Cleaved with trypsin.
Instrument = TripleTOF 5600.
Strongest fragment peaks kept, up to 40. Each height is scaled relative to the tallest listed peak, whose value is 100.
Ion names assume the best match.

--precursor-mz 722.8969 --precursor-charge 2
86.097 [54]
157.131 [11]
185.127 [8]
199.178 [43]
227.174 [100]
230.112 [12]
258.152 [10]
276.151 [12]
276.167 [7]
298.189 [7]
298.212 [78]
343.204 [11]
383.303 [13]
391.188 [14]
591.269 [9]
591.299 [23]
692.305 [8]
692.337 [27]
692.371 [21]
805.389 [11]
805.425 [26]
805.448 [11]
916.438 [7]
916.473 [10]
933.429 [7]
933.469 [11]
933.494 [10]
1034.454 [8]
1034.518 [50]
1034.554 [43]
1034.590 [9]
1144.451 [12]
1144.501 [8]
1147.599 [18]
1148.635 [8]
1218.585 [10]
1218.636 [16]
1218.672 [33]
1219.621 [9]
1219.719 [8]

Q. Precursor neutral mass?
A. 1443.779 Da [(m/z − 1.00728) × 2].

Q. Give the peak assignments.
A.
y(2) 276.151
y(3) 391.188
y(5) 591.299
y(6) 692.337
y(7) 805.425
y(8) 933.494
y(9) 1034.554
y(10) 1147.599
y(11) 1218.672
b(2) 227.174
b(3) 298.212
y(2)-H2O 258.152
y(8)-NH3 916.473
a(2) 199.178
int LA-CO 157.131
int LA 185.127
int TQ 230.112
imm(L/I) 86.097

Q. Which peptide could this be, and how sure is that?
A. LLAITQLTSIDEK, probability 99%

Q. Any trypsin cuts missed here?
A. Count: 0.

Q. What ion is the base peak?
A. Identity of m/z 227.174: b(2) - the first 2 residues (LL), charge 1+.

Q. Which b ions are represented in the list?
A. b2 and b3.

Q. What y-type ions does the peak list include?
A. y2, y3, y5, y6, y7, y8, y9, y10 and y11.